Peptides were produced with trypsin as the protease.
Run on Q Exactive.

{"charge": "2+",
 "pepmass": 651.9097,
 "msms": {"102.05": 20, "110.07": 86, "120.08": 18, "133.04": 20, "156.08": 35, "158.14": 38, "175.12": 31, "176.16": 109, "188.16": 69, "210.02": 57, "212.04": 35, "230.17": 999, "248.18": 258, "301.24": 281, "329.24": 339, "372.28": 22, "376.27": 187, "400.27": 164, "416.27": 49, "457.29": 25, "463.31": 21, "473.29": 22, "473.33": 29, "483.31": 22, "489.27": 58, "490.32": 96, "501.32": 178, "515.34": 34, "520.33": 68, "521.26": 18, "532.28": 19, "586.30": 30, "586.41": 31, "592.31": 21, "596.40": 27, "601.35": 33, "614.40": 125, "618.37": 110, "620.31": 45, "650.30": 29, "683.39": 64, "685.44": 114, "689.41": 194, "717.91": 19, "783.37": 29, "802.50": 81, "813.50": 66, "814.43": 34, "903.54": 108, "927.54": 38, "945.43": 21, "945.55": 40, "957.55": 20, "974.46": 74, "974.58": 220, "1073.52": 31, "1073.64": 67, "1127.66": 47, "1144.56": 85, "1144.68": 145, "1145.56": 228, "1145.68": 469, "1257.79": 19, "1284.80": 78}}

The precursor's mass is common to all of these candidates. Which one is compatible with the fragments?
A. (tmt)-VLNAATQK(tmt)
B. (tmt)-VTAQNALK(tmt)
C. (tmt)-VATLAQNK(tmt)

(tmt)-VATLAQNK(tmt), choice C. Ion types: b and y; matched: 4 for A, 6 for B and 14 for C.

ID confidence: 99%
Ions assigned: intact tag at 230.17, a1 at 301.24, b1 at 329.24, a2 at 372.28, y1 at 376.27, b2 at 400.27, y2-NH3 at 473.29, a3 at 473.33, b3-H2O at 483.31, y2 at 490.32, b3 at 501.32, a4 at 586.41, b4-H2O at 596.40, y3-NH3 at 601.35, b4 at 614.40, y3 at 618.37, b5 at 685.44, y4 at 689.41, y5 at 802.50, b6 at 813.50, y6 at 903.54, b7 at 927.54, y7-NH3 at 957.55, y7 at 974.58